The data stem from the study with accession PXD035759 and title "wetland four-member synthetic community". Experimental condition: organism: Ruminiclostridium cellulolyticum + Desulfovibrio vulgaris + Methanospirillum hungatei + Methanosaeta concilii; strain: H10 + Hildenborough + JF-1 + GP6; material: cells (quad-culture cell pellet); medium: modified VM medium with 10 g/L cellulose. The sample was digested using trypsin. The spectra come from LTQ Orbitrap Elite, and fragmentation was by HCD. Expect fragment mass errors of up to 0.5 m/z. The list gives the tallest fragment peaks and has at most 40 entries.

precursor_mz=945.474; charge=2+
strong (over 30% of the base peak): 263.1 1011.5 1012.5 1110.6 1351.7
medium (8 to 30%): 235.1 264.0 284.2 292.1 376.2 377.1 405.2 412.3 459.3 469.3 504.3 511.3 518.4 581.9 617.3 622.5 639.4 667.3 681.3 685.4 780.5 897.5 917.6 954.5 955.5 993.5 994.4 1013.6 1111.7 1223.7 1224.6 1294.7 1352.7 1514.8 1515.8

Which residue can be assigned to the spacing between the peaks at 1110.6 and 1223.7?
Peak-to-peak difference 113.1; matches leucine or isoleucine (L/I), residue mass 113.1.

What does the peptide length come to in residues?
Its length is 18 residues.

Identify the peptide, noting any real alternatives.
YVLYGALVGGPDASDQHK
ID confidence: 99%
Runners-up: nothing close

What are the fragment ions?
a2 235.1 | b2 263.1 | y2 284.2 | b3 376.2 | y3 412.3 | a4 511.3 | a6 639.4 | b6 or y6-H2O 667.3 | y6 685.4 | b7 780.5 | y8 897.5 | y9 954.5 | y9 isotope 955.5 | b10 or y10-H2O 993.5 | y10-NH3 994.4 | y10 1011.5 | y10 isotope 1012.5 | y11 1110.6 | y11 isotope 1111.7 | y12 1223.7 | y12 isotope 1224.6 | y13 1294.7 | y14 1351.7 | y14 isotope 1352.7 | y15 1514.8 | y15 isotope 1515.8